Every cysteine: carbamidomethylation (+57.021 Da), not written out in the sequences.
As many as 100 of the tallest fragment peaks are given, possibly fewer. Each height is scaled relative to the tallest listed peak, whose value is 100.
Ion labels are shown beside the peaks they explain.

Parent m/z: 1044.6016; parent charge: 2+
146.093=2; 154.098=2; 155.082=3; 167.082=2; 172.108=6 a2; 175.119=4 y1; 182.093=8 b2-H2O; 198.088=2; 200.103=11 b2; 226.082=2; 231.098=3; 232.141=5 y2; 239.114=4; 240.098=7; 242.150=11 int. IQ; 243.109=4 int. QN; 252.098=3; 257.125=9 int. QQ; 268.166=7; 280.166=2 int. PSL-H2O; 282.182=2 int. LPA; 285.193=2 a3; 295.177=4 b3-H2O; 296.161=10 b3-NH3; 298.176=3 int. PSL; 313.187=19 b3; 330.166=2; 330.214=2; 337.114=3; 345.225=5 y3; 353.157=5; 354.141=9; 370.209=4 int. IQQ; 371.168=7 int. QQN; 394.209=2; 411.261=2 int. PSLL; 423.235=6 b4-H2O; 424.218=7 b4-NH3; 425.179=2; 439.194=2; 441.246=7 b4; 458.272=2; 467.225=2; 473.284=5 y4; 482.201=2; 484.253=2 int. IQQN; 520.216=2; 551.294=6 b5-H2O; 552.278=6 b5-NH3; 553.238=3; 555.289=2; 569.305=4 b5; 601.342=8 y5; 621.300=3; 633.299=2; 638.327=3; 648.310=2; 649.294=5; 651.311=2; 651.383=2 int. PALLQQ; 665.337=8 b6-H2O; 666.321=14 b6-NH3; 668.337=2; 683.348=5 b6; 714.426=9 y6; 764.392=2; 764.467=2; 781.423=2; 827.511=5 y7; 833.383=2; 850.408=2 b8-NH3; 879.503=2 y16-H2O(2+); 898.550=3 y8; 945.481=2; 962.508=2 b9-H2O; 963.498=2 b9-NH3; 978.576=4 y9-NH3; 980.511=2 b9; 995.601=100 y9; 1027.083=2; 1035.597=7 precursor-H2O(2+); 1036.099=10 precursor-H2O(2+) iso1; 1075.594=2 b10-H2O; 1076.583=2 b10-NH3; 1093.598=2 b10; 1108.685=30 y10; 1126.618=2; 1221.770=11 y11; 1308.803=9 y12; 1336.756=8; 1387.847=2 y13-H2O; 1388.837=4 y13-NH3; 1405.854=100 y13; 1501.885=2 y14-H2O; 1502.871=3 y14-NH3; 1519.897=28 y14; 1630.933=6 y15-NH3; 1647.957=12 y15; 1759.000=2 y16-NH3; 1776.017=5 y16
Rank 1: QAIQQNPSLLPALLQQLGR
Reliability: almost certain
PTMs: none; Calculated mass: 2087.1851 Da; Share of listed intensity explained: 83%; From protein: UV excision repair protein RAD23 (rad23aa, A0A8P4KBJ0); Protein's organism: Dicentrarchus labrax; Order not shown by the fragments: Q1-A2

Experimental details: Organism(s): Dicentrarchus labrax. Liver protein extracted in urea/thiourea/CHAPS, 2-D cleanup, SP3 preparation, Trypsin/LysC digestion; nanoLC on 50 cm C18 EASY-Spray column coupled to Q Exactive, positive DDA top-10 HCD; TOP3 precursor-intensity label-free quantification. Sample conditions: material: liver; time: 85 days of feeding. Protease: trypsin. Instrument = Q Exactive.